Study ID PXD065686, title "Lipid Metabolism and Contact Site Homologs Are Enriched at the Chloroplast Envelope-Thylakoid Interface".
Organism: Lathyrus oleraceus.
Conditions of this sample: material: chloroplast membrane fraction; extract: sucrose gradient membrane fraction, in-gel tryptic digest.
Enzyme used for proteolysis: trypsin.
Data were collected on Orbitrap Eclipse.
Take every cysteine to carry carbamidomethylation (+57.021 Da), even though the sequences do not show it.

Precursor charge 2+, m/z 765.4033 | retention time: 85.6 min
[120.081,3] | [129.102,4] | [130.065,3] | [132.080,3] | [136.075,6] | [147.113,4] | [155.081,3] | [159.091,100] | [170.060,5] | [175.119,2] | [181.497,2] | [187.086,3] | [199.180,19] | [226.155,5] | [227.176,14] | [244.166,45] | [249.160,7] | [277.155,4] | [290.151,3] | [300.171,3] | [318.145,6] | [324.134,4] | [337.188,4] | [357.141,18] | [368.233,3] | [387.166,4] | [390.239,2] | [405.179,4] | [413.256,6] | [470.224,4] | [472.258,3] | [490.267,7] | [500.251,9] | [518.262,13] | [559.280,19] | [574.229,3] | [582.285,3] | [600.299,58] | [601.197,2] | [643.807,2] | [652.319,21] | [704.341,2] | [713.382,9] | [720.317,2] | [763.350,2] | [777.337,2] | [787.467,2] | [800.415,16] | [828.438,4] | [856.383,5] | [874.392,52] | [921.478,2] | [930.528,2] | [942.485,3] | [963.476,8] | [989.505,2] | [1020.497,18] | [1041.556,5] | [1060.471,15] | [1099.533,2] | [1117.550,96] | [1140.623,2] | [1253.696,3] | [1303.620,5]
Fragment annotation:
y1	147.113
y2	244.166
y6	600.299
y7	713.382
y8	800.415
y9	963.476
y10	1020.497
y11	1117.550
y11^2+	559.280
y12^2+	652.319
b2	227.176
b3	413.256
y1-18	129.102
y2-18	226.155
y6-18	582.285
y11-18	1099.533
y12-17^2+	643.807
a2	199.180
internal PG	155.081
internal LW	300.171
internal PGY	318.145
internal PGSD	357.141
internal PGYS	405.179
internal PGYSL	518.262
Imm-Y	136.075
Imm-W	159.091
Top hit: LLWPGYSLPGSDPK (prob. 0.99)
PTMs: none | Elemental formula: C73H108N16O20 | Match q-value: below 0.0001 | Organism: Pisum sativum | Order not fixed by the main ion series: P9-D12